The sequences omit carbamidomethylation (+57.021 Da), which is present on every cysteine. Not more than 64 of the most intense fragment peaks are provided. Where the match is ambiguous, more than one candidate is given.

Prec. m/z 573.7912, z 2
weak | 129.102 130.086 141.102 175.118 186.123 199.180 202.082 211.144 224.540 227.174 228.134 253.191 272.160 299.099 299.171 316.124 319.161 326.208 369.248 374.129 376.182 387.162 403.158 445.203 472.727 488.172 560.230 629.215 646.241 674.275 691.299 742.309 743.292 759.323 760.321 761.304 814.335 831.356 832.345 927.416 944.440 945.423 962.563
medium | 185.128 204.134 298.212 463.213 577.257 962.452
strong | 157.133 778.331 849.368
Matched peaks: y2 at 204.134 | y3 at 319.161 | y4 at 376.182 | y5 at 463.213 | y6 at 577.257 | y7 at 691.299 | y8 at 778.331 | y9 at 849.368 | y10 at 962.452 | b2 at 185.128 | b3 at 298.212 | b4 at 369.248 | y1-H2O at 129.102 | y1-NH3 at 130.086 | y2-H2O at 186.123 | y5-H2O at 445.203 | y6-NH3 at 560.230 | y7-NH3 at 674.275 | y8-H2O at 760.321 | y8-NH3 at 761.304 | y9-H2O at 831.356 | y9-NH3 at 832.345 | y10-H2O at 944.440 | y10-NH3 at 945.423 | y10-H2O(2+) at 472.727 | a2 at 157.133 | int IL-CO at 199.180 | int SN at 202.082 | int IL at 227.174 | int LAS at 272.160 | int SNN at 316.124 | int NSGD at 374.129 | int ASNN at 387.162 | int SNNS at 403.158
Sequences that fit:
1) AILASNNSGDGK | 99%
Formula: C46H79N15O19
Monoisotopic mass: 1145.5677 Da
Observed mass: 1145.568 Da

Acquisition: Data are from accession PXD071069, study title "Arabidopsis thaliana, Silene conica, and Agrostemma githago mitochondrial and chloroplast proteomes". Conditions of this sample: organism: Arabidopsis thaliana; strain: Col-0; material: purified chloroplasts from rosette leaves; time: about 9 weeks after sowing; medium: potting mix, short day (10 h light); extract: PreOmics iST lysis, S-trap tryptic digest. Protease for the digest: trypsin. Recorded with HCD fragmentation (instrument: Q Exactive HF).